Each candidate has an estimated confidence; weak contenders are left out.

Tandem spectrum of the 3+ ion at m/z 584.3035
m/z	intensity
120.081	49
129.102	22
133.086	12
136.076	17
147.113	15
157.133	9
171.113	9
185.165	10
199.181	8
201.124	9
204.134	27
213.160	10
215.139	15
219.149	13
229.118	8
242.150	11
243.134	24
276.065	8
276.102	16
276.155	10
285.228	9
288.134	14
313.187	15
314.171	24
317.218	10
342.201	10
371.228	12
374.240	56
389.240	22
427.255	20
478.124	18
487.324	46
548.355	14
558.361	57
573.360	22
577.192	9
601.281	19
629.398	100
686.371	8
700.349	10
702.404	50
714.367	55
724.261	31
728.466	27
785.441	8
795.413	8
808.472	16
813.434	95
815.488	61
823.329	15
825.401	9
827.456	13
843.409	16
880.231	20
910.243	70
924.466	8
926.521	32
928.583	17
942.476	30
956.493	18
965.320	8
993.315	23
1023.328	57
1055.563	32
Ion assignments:
147.11  y1 +K
276.16  y2 +E
389.24  y3 +I
573.36  y5 +AI
702.40  y6 +E
815.49  y7 +I
724.26  b6
823.33  b7 +V
129.10  y1-H2O
371.23  y3-H2O
219.15  a2
314.17  internal IEA
427.26  internal IIEA
478.12  internal SDC[+57.0215]D
120.08  immonium F
Top candidate: VFSDC[+57.0215]DVIIEAIIEK
Confidence in the match: 0.99
PTMs: carbamidomethylation on C5
Monoisotopic mass: 1749.8859 Da
Bond coverage: 8 of 14
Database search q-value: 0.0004
Precursor neutral mass: 1749.889 Da

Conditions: Enzyme: trypsin. Instrument used: Orbitrap Exploris 480.